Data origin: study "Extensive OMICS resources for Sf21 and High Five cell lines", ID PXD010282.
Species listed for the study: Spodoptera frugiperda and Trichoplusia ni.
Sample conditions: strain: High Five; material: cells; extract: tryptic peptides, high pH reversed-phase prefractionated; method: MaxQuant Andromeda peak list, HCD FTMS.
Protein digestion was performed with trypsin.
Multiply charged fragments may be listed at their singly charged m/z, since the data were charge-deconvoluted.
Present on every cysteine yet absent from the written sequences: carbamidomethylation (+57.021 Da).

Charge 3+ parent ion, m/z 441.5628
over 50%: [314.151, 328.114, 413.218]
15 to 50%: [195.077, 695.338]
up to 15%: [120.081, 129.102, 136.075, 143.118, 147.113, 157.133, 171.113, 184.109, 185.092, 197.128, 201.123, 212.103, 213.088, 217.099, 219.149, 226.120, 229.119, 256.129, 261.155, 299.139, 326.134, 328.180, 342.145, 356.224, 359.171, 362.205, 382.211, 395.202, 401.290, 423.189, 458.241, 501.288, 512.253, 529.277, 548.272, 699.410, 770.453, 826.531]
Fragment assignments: y(1) (147.113), y(2) (261.155), y(3) (362.205), y(5) (548.272), y(6) (695.338), b(2) (171.113), b(4) (382.211), b(5) (529.277), y(1)-18 (129.102), b(5)-17 (512.253), a(2) (143.118), immonium F (120.081)
Best candidate: VAPNFVFGETNK
P(correct): 90%
Modified residues: none
Monoisotopic mass: 1321.6667 Da
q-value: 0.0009
Measured neutral mass: 1321.667 Da